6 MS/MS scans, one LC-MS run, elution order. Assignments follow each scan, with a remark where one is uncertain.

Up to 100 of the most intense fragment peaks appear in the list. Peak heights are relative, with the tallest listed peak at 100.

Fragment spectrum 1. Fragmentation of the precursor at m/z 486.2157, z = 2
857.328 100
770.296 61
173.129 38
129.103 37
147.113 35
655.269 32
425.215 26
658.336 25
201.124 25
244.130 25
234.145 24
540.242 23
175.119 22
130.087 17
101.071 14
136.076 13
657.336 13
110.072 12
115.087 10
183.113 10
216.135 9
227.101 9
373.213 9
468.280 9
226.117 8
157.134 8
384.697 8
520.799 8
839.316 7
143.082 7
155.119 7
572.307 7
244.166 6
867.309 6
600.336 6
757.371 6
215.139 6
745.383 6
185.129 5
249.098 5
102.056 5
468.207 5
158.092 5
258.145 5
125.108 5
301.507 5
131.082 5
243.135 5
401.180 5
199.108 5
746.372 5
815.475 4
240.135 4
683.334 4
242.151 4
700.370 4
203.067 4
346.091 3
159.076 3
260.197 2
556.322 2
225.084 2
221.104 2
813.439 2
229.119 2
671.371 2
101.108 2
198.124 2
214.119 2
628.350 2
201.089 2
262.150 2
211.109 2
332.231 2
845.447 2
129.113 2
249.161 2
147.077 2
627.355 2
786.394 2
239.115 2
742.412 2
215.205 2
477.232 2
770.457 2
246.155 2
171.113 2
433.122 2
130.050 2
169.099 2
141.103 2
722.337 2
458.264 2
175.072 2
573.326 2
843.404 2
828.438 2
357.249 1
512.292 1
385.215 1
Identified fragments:
  857.328 y7
  770.296 y6
  173.129 a2
  655.269 y5
  425.215 y3
  201.124 b2
  540.242 y4
  175.119 y1
  136.076 Y immonium
  183.113 b2-H2O
  839.316 y7-H2O
  158.092 y1-NH3
  203.067 internal-SD
  346.091 internal-DDD
  262.150 y2
  129.113 R immonium
  433.122 internal-SDDD
  175.072 internal-SD-CO
Sequence: LSDDDYSR at M+1
Posterior probability: 90%
Calculated mass: 969.4040 Da; Neutral mass: 970.417 Da (M+1 peak)

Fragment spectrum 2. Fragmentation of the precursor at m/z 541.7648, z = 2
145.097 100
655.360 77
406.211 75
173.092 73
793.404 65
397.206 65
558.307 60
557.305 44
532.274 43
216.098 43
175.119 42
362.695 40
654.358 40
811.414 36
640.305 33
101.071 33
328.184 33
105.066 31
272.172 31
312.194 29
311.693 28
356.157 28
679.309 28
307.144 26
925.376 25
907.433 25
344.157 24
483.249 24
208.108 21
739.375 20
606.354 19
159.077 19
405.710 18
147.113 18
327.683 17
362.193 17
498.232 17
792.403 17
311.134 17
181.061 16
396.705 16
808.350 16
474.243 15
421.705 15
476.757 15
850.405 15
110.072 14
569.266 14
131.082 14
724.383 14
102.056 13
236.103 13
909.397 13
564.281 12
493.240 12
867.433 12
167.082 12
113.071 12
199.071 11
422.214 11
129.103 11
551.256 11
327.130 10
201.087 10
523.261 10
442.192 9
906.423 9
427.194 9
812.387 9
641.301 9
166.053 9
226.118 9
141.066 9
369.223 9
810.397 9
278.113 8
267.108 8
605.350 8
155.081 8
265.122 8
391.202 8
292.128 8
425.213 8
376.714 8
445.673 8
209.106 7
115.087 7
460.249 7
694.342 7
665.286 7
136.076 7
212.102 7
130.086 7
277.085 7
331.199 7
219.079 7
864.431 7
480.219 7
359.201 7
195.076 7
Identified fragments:
  216.098 b2
  640.305 y7
  101.071 Q immonium
  356.157 y3
  344.157 b3
  739.375 y8
  498.232 y5
  850.405 y9-NH3
  110.072 H immonium
  569.266 y6
  102.056 E immonium
  867.433 y9
  199.071 b2-NH3
  551.256 y6-H2O
  327.130 b3-NH3
  201.087 y2-H2O
  427.194 y4
  425.213 b4-H2O
  864.431 b9
  480.219 y5-H2O
Sequence: SQQVAAAAHEA
Posterior probability: 90%
Calculated mass: 1081.5152 Da; Neutral mass: 1081.515 Da

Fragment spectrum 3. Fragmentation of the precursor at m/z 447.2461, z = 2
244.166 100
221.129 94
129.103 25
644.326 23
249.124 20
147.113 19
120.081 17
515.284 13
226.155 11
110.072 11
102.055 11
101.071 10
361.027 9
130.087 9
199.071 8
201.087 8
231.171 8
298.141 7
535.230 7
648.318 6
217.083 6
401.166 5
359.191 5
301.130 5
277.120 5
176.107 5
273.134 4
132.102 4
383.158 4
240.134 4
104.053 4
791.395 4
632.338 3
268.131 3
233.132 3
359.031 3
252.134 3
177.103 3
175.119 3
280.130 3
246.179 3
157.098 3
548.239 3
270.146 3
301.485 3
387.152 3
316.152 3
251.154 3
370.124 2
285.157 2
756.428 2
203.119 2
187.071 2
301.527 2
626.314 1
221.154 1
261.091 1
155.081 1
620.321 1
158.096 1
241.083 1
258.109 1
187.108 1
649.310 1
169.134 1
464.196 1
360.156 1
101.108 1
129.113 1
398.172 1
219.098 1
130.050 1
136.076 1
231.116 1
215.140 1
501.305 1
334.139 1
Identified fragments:
  129.103 y1-H2O
  147.113 y1
  110.072 H immonium
  130.087 y1-NH3
  535.230 b4
  648.318 b5
  301.130 b2
  273.134 a2
  246.179 y2
  756.428 y6
  620.321 a5
  464.196 b3
  101.108 K immonium
  136.076 Y immonium
Sequence: HYYALVK
Posterior probability: 85%
Calculated mass: 892.4807 Da; Neutral mass: 892.478 Da

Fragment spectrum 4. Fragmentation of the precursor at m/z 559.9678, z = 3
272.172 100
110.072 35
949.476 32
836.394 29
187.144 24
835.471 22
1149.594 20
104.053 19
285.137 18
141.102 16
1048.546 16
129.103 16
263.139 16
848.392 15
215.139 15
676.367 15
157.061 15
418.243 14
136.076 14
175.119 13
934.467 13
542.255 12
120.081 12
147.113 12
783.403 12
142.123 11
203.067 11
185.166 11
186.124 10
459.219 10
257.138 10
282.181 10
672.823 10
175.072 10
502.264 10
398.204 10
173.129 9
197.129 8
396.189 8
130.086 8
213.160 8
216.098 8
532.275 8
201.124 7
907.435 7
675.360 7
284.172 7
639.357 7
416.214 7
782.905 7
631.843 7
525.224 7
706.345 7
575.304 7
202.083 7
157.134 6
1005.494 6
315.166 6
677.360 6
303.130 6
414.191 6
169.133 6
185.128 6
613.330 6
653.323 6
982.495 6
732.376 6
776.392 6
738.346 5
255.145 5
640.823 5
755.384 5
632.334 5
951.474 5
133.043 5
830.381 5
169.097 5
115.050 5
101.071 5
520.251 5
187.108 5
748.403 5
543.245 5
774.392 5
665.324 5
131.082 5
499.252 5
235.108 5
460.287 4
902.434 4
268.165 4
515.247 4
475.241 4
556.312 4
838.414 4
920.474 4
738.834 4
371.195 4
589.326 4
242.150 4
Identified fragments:
  949.476 y7
  836.394 y6
  187.144 a2
  1149.594 y9
  1048.546 y8
  129.103 y1-H2O
  215.139 b2
  676.367 y5
  147.113 y1
  783.403 y13²⁺ 13C
  398.204 b4-H2O
  197.129 b2-H2O
  130.086 y1-NH3
  675.360 y11²⁺
  416.214 b4
  782.905 y13²⁺
  631.843 y10²⁺
  575.304 y9²⁺
  315.166 internal-NSL
  303.130 internal-TNS
  732.376 y12²⁺
  133.043 C(cam) immonium
  101.071 Q immonium
  774.392 y13-NH3²⁺
  460.287 y3
  475.241 y7²⁺
  589.326 y4
Sequence: ITNSLTVLC[Carbamidomethyl]SEK[Carbamidomethyl]QK
Posterior probability: 55%
Neutral mass: 1676.882 Da

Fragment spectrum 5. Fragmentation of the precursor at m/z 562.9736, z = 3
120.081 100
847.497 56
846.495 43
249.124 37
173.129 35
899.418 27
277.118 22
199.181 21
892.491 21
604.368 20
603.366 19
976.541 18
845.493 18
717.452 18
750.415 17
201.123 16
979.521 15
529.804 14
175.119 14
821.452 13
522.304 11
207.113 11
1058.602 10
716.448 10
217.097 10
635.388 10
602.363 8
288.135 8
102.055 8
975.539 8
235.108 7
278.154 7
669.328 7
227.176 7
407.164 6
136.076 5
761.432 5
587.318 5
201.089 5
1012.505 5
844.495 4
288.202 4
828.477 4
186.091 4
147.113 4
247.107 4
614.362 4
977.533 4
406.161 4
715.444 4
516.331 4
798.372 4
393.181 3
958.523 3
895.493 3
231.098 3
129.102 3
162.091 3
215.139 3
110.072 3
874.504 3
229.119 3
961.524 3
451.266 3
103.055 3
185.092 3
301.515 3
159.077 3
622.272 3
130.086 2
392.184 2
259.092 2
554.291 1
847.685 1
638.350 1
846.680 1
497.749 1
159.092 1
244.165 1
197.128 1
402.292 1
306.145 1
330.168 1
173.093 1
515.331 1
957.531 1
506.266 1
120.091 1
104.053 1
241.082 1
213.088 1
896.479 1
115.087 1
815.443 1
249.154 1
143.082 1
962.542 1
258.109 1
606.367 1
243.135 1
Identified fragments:
  120.081 F immonium
  173.129 a2
  201.123 b2
  529.804 y9²⁺
  1058.602 y9
  102.055 E immonium
  761.432 y6
  587.318 y10²⁺
  147.113 y1
  614.362 y5
  129.102 y1-H2O
  130.086 y1-NH3
  244.165 y2
  330.168 b3
Sequence: SLEALDPSLFAK[Carbamidomethyl]NPK
Posterior probability: 70%
Neutral mass: 1685.899 Da

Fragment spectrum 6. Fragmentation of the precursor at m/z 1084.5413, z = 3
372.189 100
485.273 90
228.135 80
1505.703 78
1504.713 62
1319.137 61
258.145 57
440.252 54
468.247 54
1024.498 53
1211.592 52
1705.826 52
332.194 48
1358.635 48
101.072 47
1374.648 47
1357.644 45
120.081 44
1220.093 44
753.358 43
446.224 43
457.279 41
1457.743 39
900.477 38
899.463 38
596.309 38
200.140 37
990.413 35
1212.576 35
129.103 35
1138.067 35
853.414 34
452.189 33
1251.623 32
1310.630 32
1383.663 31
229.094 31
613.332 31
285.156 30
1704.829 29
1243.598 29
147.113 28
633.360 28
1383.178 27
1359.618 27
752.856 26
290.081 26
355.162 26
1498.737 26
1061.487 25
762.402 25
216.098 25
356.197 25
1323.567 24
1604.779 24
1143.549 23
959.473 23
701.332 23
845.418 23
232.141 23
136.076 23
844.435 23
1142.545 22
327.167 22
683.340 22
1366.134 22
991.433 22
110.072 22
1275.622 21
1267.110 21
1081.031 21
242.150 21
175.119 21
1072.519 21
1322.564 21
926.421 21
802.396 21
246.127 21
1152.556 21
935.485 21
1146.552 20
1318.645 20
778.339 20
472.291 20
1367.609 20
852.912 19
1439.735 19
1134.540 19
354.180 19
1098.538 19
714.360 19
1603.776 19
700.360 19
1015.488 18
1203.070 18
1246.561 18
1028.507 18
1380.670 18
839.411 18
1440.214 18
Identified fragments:
  372.189 b4
  485.273 b5
  228.135 internal-LN
  1504.713 y13
  1319.137 y23²⁺
  258.145 b3
  468.247 b5-NH3
  1024.498 y18²⁺
  1211.592 y21²⁺
  1705.826 y15 13C
  332.194 y3
  101.072 Q immonium
  1374.648 y24-NH3²⁺
  1357.644 y12
  120.081 F immonium
  753.358 y13²⁺ 13C
  457.279 a5
  899.463 y8
  596.309 b6-NH3
  200.140 internal-LN-CO
  129.103 y1-H2O
  1138.067 y20²⁺
  853.414 y15²⁺ 13C
  1310.630 y23-NH3²⁺
  613.332 b6
  285.156 internal-GLN
  1704.829 y15
  1243.598 y11
  147.113 y1
  633.360 y6
  1383.178 y24²⁺
  752.856 y13²⁺
  355.162 b4-NH3
  762.402 y7
  216.098 internal-QS
  356.197 internal-NLQ
  1604.779 y14 13C
  1143.549 y10 13C
  1142.545 y10
  683.340 b7-NH3
  110.072 H immonium
  1275.622 y22²⁺
  1267.110 y22-NH3²⁺
  1081.031 y19²⁺
  242.150 internal-LQ
  1072.519 b10-NH3
  802.396 y14²⁺
  852.912 y15²⁺
  354.180 b4-H2O
  1603.776 y14
  700.360 b7
  1015.488 y18-H2O²⁺
  1203.070 y21-NH3²⁺
  1028.507 y9
Sequence: SGLNLQSQFNLEN[Deamidated]VTVFNTNEHESTLGQK at M+2
Posterior probability: 60%
Competing matches: SGLNLQSQFN[Deamidated]LENVTVFNTNEHESTLGQK at M+2 (25%)
Neutral mass: 3250.602 Da (M+2 peak)

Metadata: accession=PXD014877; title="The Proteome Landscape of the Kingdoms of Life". The sample: organism: Gallus gallus; fraction: high-pH fraction 7. Digestion of the proteins employed trypsin. MS/MS on Q Exactive, fragmentation by HCD.